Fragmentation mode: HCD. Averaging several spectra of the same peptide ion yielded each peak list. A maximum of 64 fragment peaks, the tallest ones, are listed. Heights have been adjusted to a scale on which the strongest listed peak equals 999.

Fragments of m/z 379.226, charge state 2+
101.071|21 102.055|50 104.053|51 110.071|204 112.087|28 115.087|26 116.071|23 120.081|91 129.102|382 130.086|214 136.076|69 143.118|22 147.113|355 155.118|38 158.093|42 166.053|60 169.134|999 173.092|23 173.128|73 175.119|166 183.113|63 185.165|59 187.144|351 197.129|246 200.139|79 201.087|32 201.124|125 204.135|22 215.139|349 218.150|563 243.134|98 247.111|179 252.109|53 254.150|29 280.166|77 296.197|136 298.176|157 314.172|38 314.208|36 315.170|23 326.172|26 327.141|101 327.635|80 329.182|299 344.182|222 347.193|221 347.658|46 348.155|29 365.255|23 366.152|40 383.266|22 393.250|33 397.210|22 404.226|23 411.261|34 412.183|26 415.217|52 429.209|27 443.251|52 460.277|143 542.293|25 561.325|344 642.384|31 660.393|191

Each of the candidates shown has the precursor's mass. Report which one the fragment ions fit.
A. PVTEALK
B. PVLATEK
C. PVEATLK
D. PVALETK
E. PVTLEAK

Choose E, PVTLEAK.

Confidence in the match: 99%
Fragment assignments: 169.134 -> a2 | 218.150 -> y2 | 129.102 -> y1-H2O | 147.113 -> y1 | 187.144 -> int TL-CO | 215.139 -> int TL | 561.325 -> y5 | 329.182 -> y3-H2O | 197.129 -> b2 | 344.182 -> int TLE | 347.193 -> y3 | 130.086 -> y1-NH3 | 660.393 -> y6 | 298.176 -> b3 | 460.277 -> y4 | 296.197 -> int VTL-H2O | 201.124 -> y2-NH3 | 243.134 -> int LE | 200.139 -> y2-H2O | 280.166 -> b3-H2O | 415.217 -> int TLEA | 443.251 -> y4-NH3 | 102.055 -> imm(E) | 314.172 -> int LEA | 314.208 -> int VTL | 411.261 -> b4 | 393.250 -> b4-H2O | 201.087 -> int EA | 642.384 -> y6-H2O | 326.172 -> int TLE-H2O | 173.092 -> int EA-CO | 383.266 -> a4